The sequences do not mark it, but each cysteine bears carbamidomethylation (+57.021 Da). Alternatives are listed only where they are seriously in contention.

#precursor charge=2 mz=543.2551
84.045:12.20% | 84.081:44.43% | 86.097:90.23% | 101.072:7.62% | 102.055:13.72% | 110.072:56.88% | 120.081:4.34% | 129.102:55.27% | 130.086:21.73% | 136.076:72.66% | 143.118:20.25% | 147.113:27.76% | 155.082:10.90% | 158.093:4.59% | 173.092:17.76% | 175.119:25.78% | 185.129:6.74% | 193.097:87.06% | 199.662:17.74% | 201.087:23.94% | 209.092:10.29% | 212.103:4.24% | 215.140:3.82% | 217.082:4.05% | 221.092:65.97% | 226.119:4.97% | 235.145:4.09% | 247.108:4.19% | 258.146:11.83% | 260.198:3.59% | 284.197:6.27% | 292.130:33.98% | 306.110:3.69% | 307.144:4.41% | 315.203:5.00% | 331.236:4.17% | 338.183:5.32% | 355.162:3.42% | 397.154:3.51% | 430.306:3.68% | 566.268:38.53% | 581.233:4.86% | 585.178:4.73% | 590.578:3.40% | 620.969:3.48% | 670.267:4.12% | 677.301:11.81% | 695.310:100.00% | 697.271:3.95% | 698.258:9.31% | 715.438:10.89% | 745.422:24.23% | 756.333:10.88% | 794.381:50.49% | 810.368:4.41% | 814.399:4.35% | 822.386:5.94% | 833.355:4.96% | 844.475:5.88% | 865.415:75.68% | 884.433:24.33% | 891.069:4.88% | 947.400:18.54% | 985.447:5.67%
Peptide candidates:
- GYAVENNYR (confidence 99%)
Mods: none
Chemical formula: C47H68N14O16
Theoretical neutral mass: 1084.4938 Da
Mass error: +1.7 ppm
Precursor neutral mass: 1084.496 Da
Peak identities: 84.05 E-H2O immonium; 102.06 E immonium; 136.08 Y immonium; 158.09 y1-NH3; 175.12 y1; 193.10 a2; 221.09 b2; 292.13 b3; 338.18 y2; 566.27 y4; 677.30 y5-H2O; 695.31 y5; 794.38 y6; 865.42 y7

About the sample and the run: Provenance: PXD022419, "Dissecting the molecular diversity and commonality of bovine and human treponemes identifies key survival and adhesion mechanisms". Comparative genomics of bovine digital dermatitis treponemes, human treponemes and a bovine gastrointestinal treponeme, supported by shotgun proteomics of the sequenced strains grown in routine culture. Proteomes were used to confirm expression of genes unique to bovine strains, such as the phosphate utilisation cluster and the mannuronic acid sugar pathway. Sample conditions: organism: Treponema phagedenis; material: cell pellet. Protease: trypsin. The spectra were recorded on Q Exactive.